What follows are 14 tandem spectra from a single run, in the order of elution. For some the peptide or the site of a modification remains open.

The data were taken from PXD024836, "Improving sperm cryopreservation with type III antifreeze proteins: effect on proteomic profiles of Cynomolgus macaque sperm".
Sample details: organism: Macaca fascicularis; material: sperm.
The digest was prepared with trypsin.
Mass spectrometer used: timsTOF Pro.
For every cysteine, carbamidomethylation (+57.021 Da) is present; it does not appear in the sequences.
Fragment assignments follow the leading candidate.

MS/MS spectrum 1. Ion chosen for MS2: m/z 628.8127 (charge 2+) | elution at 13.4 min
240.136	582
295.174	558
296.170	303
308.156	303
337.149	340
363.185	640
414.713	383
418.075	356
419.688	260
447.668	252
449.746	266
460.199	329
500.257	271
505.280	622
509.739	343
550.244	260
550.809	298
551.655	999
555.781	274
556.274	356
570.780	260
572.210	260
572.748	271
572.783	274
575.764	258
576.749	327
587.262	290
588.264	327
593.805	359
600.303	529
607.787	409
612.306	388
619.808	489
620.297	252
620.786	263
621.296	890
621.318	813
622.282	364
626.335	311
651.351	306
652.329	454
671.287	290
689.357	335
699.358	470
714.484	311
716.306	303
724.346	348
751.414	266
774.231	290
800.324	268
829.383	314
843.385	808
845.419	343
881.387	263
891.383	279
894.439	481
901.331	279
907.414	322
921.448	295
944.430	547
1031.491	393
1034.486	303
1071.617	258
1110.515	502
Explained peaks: 295.174 -> b(4)-H2O, 363.185 -> y(3), 460.199 -> y(4), 555.781 -> y(10)-H2O^2, 556.274 -> y(10)-NH3^2, 619.808 -> precursor-H2O^2, 620.297 -> precursor-NH3^2, 843.385 -> y(7), 894.439 -> b(9), 944.430 -> y(8), 1110.515 -> b(11)
Rank 1: AGIATHFVD(-h2o)SEK, 25% or AGIAT(-h2o)HFVDSEK, 5%

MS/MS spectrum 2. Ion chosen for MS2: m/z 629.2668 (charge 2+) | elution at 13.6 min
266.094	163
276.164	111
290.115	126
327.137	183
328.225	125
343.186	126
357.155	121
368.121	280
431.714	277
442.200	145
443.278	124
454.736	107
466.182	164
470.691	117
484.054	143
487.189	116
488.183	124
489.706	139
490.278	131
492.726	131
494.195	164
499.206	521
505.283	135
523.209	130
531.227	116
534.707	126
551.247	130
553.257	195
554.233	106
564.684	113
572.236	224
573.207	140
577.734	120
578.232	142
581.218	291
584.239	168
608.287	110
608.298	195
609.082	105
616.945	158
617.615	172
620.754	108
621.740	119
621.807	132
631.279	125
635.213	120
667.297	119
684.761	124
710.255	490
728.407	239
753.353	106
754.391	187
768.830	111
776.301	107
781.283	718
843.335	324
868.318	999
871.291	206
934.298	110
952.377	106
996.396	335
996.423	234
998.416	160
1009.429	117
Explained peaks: 466.182 -> y(3), 489.706 -> y(8)-H2O^2, 572.236 -> y(9)^2, 581.218 -> y(4), 620.754 -> precursor-NH3^2, 710.255 -> y(5), 781.283 -> y(6), 868.318 -> y(7), 952.377 -> b(8), 996.423 -> y(8)
Rank 1: NFKSAEDCMR, 99%

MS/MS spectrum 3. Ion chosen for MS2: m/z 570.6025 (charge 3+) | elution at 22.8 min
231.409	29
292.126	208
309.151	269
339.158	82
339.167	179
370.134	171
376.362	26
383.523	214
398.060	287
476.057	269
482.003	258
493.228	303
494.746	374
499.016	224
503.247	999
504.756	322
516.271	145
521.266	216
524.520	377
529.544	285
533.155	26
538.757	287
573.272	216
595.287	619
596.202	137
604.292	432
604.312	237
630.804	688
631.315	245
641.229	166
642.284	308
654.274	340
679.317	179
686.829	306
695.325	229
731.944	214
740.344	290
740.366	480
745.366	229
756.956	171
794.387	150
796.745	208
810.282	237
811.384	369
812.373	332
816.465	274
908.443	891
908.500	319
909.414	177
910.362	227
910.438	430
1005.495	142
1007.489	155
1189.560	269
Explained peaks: 292.126 -> SGF internal, 494.746 -> y(9)-NH3^2, 503.247 -> y(9)^2, 516.271 -> y(4), 595.287 -> y(11)^2, 630.804 -> y(12)^2, 740.366 -> y(6), 811.384 -> y(7), 908.443 -> y(8), 1005.495 -> y(9), 1189.560 -> y(11)
Rank 1: SAYQAPSPPAHSGFHR, 90%

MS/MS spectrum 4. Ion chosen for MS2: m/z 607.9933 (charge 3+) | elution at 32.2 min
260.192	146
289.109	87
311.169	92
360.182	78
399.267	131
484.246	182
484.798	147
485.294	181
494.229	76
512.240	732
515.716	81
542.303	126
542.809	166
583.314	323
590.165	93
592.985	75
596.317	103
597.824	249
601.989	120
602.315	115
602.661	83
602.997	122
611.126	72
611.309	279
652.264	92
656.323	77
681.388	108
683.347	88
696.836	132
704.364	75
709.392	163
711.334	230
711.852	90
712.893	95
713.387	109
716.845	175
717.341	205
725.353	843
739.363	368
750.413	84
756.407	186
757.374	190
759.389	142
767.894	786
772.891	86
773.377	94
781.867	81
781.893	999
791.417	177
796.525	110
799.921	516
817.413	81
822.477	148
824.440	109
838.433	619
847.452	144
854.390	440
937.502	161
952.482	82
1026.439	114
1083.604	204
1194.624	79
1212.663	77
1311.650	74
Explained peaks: 260.192 -> y(2), 311.169 -> b(3), 484.246 -> a(5), 484.798 -> y(9)^2, 494.229 -> b(5)-H2O, 512.240 -> b(5), 542.303 -> y(10)^2, 542.809 -> y(10)^2 13C, 583.314 -> a(6), 597.824 -> y(11)-NH3^2, 601.989 -> precursor-H2O^3, 602.315 -> precursor-NH3^3, 611.309 -> b(6), 696.836 -> b(13)^2, 704.364 -> y(13)-NH3^2, 712.893 -> y(13)^2, 716.845 -> b(14)-NH3^2, 717.341 -> b(14)-NH3^2 13C, 725.353 -> b(14)^2, 739.363 -> b(7), 756.407 -> y(14)^2, 772.891 -> b(15)-H2O^2, 773.377 -> b(15)-NH3^2, 781.893 -> b(15)^2, 796.525 -> y(7), 838.433 -> b(16)^2, 847.452 -> y(16)^2, 854.390 -> b(8), 1026.439 -> b(10), 1083.604 -> y(10), 1194.624 -> y(11)-NH3
Rank 1: QLS(-h2o)SNVQDGDRPLGILK, 40%

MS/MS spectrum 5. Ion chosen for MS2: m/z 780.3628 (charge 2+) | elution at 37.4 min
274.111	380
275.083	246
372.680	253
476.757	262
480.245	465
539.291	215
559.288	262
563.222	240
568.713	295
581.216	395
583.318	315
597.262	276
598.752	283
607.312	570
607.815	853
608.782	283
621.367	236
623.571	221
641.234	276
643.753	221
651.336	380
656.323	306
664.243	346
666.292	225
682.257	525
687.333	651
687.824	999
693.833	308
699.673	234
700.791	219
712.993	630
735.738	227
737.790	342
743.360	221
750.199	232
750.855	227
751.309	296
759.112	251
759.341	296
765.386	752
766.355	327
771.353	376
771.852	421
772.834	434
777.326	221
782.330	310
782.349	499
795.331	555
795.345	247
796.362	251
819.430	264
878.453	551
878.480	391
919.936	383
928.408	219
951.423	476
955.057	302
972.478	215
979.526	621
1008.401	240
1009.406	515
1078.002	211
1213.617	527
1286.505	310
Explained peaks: 581.216 -> b(5), 607.312 -> y(11)^2, 607.815 -> y(11)^2 13C, 664.243 -> b(6)-H2O, 682.257 -> b(6), 687.333 -> y(12)^2, 765.386 -> y(7), 771.353 -> precursor-H2O^2, 771.852 -> precursor-NH3^2, 777.326 -> b(7)-H2O, 795.345 -> b(7), 878.480 -> y(8), 951.423 -> b(9), 979.526 -> y(9), 1213.617 -> y(11)
Rank 1: ADCPHTIGVEFGTR, 85%

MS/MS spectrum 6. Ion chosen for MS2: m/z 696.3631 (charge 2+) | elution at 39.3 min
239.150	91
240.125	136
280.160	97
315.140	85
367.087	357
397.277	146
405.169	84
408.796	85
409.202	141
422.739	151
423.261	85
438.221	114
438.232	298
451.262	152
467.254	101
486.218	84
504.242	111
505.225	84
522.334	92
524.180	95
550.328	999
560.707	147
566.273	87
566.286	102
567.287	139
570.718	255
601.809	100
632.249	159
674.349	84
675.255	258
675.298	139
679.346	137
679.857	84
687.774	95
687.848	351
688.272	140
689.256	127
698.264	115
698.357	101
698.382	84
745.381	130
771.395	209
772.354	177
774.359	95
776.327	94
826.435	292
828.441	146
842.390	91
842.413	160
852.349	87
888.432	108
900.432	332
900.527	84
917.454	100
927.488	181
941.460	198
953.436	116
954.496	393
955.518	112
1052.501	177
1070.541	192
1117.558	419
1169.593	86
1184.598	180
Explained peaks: no assignments
Rank 1: no confident match

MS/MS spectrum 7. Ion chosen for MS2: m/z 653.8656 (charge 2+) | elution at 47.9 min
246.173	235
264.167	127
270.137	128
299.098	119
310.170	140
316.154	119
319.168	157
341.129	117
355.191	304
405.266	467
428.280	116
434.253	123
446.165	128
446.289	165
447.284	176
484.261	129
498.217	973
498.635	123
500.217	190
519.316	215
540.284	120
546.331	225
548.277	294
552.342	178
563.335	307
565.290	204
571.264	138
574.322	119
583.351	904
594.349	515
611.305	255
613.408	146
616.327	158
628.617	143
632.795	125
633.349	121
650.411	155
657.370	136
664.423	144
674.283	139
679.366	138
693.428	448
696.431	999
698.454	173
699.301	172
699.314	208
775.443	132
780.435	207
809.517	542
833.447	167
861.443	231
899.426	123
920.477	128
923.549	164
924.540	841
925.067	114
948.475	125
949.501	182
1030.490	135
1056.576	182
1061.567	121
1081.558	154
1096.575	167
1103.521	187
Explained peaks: 405.266 -> y(7)^2, 428.280 -> y(4)-H2O, 446.289 -> y(4), 498.217 -> b(5), 519.316 -> y(9)^2, 583.351 -> y(5), 611.305 -> b(6), 696.431 -> y(6), 809.517 -> y(7), 833.447 -> a(8), 861.443 -> b(8), 920.477 -> a(9), 924.540 -> y(8), 948.475 -> b(9), 1061.567 -> b(10)
Rank 1: (pyro)-EASIDILHSIVK, 65%

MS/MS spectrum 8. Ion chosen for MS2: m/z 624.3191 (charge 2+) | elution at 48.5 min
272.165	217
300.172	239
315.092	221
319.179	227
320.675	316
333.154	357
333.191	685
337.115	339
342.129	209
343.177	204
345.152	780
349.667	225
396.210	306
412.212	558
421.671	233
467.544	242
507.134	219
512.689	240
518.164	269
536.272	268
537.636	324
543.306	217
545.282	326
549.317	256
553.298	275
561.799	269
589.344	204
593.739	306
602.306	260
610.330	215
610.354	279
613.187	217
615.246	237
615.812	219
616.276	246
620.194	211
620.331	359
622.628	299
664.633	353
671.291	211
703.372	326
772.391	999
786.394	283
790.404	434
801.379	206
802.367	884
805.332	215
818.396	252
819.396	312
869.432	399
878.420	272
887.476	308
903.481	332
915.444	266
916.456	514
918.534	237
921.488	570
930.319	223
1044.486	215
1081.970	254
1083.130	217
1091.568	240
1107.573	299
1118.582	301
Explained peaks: 333.191 -> y(2), 345.152 -> b(3), 536.272 -> y(9)-H2O^2, 545.282 -> y(9)^2, 615.812 -> precursor-NH3^2, 620.331 -> y(5), 703.372 -> y(6), 772.391 -> y(7)-H2O, 790.404 -> y(7), 802.367 -> b(8), 903.481 -> y(8), 915.444 -> b(9)
Rank 1: TGWIST(-h2o)SSIWK, 80%

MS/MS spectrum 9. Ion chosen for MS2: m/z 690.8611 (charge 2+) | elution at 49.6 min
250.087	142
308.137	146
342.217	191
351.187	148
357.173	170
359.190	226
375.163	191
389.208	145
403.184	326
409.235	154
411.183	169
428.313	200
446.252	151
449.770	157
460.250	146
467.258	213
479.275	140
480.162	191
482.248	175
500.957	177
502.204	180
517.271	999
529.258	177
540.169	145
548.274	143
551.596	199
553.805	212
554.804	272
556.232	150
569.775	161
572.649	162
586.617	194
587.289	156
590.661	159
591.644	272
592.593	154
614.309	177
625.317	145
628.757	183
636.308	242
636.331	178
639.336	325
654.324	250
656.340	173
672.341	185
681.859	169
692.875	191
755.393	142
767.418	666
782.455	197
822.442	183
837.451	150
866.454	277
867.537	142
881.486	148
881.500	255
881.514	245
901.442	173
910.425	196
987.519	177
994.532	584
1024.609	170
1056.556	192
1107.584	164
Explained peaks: 517.271 -> y(4), 614.309 -> b(6), 636.331 -> y(5)-H2O, 654.324 -> y(5), 681.859 -> precursor-H2O^2, 767.418 -> y(6), 994.532 -> y(8)
Rank 1: SDAINLIHPWSK, 70%

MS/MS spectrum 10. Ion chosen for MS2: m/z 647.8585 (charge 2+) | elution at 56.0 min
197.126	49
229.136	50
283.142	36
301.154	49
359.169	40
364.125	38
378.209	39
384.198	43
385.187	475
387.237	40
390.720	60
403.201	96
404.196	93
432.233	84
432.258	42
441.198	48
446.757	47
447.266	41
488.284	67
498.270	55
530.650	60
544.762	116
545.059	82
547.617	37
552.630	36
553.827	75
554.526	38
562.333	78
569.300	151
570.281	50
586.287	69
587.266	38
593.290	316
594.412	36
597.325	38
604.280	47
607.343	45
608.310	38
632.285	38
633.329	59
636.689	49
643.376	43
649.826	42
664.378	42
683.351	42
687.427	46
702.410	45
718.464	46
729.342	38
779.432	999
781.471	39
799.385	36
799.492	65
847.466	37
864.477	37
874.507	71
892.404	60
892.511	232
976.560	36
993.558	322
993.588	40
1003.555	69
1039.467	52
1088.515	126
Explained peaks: 385.187 -> b(4)-H2O, 403.201 -> b(4), 432.233 -> y(4), 446.757 -> y(8)^2, 447.266 -> PLHV internal, 488.284 -> y(9)-H2O^2, 498.270 -> b(5)-H2O, 553.827 -> y(10)^2, 569.300 -> y(5), 633.329 -> PLHVGE internal, 664.378 -> y(6)-H2O, 779.432 -> y(7), 874.507 -> y(8)-H2O, 892.511 -> y(8), 993.558 -> y(9)
Rank 1: GMLTLPLHVGEK, 90%

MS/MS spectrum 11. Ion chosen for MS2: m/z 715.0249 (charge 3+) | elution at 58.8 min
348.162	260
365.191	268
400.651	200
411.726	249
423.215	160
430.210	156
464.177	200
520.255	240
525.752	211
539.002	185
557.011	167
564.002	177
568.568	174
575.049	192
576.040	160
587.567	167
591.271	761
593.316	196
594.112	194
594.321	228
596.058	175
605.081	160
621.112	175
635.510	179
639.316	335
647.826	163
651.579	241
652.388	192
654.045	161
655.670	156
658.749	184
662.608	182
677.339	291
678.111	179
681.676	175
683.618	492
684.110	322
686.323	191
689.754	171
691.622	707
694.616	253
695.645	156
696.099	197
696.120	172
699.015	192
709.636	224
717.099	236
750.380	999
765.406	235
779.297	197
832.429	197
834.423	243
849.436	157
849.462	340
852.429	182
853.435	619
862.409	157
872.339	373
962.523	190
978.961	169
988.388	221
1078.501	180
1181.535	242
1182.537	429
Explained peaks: 348.162 -> b(3)-NH3, 365.191 -> b(3), 525.752 -> y(10)^2, 591.271 -> y(11)^2, 639.316 -> y(12)-NH3^2, 647.826 -> y(12)^2, 750.380 -> b(7), 765.406 -> y(7), 832.429 -> b(8)-NH3, 834.423 -> y(8)-H2O, 849.462 -> b(8), 852.429 -> y(8), 962.523 -> b(9), 1181.535 -> y(11)
Rank 1: NLHNITGVLMT(-h2o)DSDFVSAVK, 15% or NLHNITGVLMTD(-h2o)SDFVSAVK, 10% or NLHNITGVLMTDS(-h2o)DFVSAVK, 5%

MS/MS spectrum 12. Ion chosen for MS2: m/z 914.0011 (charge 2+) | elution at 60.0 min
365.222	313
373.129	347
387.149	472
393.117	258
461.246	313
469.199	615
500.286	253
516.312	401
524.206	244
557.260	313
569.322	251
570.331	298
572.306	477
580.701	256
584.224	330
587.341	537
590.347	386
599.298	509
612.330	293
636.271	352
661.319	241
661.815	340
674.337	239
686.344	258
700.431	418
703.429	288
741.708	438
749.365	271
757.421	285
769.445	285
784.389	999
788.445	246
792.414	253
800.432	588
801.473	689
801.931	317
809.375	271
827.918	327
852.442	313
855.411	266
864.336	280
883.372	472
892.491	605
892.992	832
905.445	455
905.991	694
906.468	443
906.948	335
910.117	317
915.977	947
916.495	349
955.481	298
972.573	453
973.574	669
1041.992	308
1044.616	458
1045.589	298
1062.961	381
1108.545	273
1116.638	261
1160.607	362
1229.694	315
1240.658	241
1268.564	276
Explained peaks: 469.199 -> b(5)-NH3, 516.312 -> y(4), 570.331 -> y(5)-NH3, 587.341 -> y(5), 599.298 -> b(6), 612.330 -> b(12)-NH3^2, 700.431 -> y(6), 784.389 -> b(8), 800.432 -> y(15)^2, 801.473 -> y(7), 855.411 -> b(9), 972.573 -> y(8), 1240.658 -> b(12)
Rank 1: VQSGNINAAK(carb)TIADIIR, 40%

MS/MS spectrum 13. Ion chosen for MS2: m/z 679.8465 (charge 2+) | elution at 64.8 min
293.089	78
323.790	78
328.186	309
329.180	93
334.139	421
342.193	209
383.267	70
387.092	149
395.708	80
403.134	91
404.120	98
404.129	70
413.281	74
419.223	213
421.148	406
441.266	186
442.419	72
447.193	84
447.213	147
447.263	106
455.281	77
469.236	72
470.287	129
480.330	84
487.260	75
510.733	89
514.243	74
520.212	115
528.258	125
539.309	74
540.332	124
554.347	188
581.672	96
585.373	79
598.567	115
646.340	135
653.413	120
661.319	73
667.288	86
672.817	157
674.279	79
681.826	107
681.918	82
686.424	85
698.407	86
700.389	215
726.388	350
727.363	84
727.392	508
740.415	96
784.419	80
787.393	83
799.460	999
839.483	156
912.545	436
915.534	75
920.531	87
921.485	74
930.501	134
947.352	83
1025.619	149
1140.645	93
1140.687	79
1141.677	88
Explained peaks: 293.089 -> y(2), 328.186 -> b(3), 403.134 -> y(3)-H2O, 404.120 -> y(3)-NH3, 421.148 -> y(3), 441.266 -> b(4), 520.212 -> y(4), 554.347 -> b(5), 698.407 -> a(7), 726.388 -> b(7), 839.483 -> b(8), 920.531 -> b(9)-H2O
Rank 1: VVELLGDIVQNC, 99%

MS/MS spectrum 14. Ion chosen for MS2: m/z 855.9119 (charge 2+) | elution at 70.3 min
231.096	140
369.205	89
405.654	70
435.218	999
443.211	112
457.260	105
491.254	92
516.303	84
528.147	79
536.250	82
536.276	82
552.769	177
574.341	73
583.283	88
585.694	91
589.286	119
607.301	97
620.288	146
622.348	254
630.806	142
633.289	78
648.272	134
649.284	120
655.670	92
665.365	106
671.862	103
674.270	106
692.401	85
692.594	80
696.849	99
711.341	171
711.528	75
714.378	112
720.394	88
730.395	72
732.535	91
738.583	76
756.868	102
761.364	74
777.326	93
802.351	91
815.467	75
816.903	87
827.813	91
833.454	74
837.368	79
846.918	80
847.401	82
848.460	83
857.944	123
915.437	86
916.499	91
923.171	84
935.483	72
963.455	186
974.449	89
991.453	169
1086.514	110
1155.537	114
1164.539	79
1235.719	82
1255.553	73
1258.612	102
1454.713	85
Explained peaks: 231.096 -> b(2), 435.218 -> y(4), 457.260 -> b(4), 536.276 -> y(5), 589.286 -> y(6)-H2O, 607.301 -> y(6), 720.394 -> y(7), 777.326 -> b(6), 815.467 -> y(8)-H2O, 846.918 -> precursor-H2O^2, 847.401 -> precursor-NH3^2, 916.499 -> y(9)-H2O, 963.455 -> a(8), 991.453 -> b(8), 1086.514 -> b(9)-H2O, 1258.612 -> b(11)-H2O, 1454.713 -> b(13)-H2O
Rank 1: TEIICCTLIATPVGY, 99%